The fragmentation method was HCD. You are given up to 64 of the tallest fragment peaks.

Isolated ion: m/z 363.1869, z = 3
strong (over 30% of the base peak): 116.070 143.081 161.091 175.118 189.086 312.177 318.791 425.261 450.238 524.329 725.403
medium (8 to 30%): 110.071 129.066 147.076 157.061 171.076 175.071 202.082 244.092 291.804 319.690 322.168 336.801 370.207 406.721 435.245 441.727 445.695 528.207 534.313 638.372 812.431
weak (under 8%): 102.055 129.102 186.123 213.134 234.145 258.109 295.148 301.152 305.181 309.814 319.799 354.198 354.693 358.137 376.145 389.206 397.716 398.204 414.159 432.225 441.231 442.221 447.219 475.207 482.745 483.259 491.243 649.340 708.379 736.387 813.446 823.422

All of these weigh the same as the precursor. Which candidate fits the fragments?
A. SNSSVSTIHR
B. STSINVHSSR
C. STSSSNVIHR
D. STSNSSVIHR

C.

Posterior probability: 0.99
Ion assignments: 110.07 -> H immonium | 147.08 -> int SS-CO | 157.06 -> int SS-H2O | 161.09 -> a2 | 171.08 -> b2-H2O | 175.07 -> int SS | 175.12 -> y1 | 189.09 -> b2 | 202.08 -> int SN | 213.13 -> y3^2 | 258.11 -> b3-H2O | 295.15 -> y2-NH3 | 301.15 -> int SNV | 312.18 -> y2 | 319.69 -> y5^2 | 354.20 -> y6-H2O^2 | 354.69 -> y6-NH3^2 | 376.15 -> int SSSN | 397.72 -> y7-H2O^2 | 398.20 -> y7-NH3^2 | 406.72 -> y7^2 | 425.26 -> y3 | 441.23 -> y8-H2O^2 | 441.73 -> y8-NH3^2 | 450.24 -> y8^2 | 524.33 -> y4 | 638.37 -> y5 | 708.38 -> y6-NH3 | 725.40 -> y6 | 812.43 -> y7